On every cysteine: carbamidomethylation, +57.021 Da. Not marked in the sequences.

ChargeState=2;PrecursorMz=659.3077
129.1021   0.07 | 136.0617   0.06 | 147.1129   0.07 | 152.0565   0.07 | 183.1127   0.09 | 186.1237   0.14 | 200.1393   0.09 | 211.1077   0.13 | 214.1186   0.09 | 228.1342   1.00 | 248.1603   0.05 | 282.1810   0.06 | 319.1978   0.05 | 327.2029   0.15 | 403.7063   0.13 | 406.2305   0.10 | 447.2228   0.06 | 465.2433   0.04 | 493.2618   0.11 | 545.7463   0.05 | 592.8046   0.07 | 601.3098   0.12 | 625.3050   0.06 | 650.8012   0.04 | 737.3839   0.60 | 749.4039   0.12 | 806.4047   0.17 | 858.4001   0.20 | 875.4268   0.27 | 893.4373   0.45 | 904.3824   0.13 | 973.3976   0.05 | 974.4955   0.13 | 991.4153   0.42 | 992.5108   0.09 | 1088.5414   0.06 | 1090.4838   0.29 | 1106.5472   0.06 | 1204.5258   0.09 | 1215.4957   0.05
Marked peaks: 129.1021 y(1)-H2O, 147.1129 y(1), 186.1237 int NV-CO, 200.1393 a(2), 211.1077 b(2)-NH3, 214.1186 int NV, 228.1342 b(2), 248.1603 y(2), 319.1978 y(3), 327.2029 b(3), 403.7063 y(8)-H3PO4^2, 406.2305 y(4), 447.2228 y(9)-H3PO4^2, 493.2618 y(5), 545.7463 y(10)^2, 650.8012 prec-NH3^2, 737.3839 y(7), 806.4047 y(8)-H3PO4, 893.4373 y(9)-H3PO4, 904.3824 y(8), 973.3976 y(9)-H2O, 991.4153 y(9), 992.5108 y(10)-H3PO4, 1090.4838 y(10), 1106.5472 y(11)-H3PO4, 1204.5258 y(11)
Call: INVSS[+79.9663]PFSSATK
How sure: 0.99
Alternative assignments: none found
Mods: phosphorylation on S5; Share of listed intensity explained: 77%; Cleavages seen: 10 of 11; Measured neutral mass: 1316.601 Da; Order not shown by the fragments: P6-F7

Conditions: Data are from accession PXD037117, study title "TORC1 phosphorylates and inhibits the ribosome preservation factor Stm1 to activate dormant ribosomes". Species in the dataset: Saccharomyces cerevisiae and Homo sapiens. Sample details: extract: phosphopeptides (Fe(III)-IMAC enrichment). Source instrument: Orbitrap Fusion Lumos.